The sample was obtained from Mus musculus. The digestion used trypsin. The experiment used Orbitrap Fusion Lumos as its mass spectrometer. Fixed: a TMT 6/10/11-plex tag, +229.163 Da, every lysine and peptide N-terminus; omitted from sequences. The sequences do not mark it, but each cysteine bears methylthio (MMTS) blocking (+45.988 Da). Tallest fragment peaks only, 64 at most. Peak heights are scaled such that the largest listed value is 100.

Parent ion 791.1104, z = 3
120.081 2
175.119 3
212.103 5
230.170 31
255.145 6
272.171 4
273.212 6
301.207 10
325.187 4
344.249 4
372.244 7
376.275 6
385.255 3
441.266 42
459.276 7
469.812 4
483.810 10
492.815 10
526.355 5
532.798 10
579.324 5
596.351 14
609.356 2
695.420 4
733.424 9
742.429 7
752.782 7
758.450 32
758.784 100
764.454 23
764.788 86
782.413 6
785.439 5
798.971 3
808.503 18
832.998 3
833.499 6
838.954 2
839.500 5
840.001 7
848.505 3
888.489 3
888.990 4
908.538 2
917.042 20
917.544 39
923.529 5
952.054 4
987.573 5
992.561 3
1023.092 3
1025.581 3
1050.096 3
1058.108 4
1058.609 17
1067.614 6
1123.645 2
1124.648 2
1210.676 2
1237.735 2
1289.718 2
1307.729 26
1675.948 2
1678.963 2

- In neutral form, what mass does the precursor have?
  2370.309 Da, where the mass equals 3 times (m/z − 1.00728).

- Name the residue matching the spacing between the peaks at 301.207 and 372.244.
  The separation is 71.037, consistent with alanine (A) at residue mass 71.037.

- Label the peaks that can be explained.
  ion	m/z
y1 +R	175.119
y2 +P	272.171
y3 +L	385.255
y5 +PN	596.351
y6 +V	695.420
y7 +L	808.503
y8 +D	923.529
y10 +SL	1123.645
y11 +S	1210.676
y12 +P	1307.729
y13++ +K	832.998
y15++ +PA	917.042
b1 +A	301.207
b2 +A	372.244
b6++	532.798
b11++	782.413
b12++ +L	838.954
b13++ +V	888.489
y2-NH3	255.145
y5-NH3	579.324
y12-H2O	1289.718
y15-NH3++	908.538
b3-H3PO4	441.266
b5-H3PO4	609.356
b6-H3PO4++	483.810
b9-H3PO4	1237.735
b11-H3PO4++	733.424
b13-H3PO4++	839.500
a1	273.212
a2	344.249
precursor-H3PO4+++	758.450
precursor-NH3+++	785.439
int. PN	212.103
int. PNL	325.187
int. PAK	526.355
cleaved tag	230.170
y13++ 13C	833.499
b13-H3PO4++ 13C	840.001
b13++ 13C	888.990
y15++ 13C	917.544
y10 13C	1124.648

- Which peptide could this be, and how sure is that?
  AAS[+79.9663]PAKPSSLDLVPNLPR [very high]

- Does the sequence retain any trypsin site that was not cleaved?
  None were missed.

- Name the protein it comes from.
  Synaptopodin (Synpo, Q8CC35), residues 831 to 848.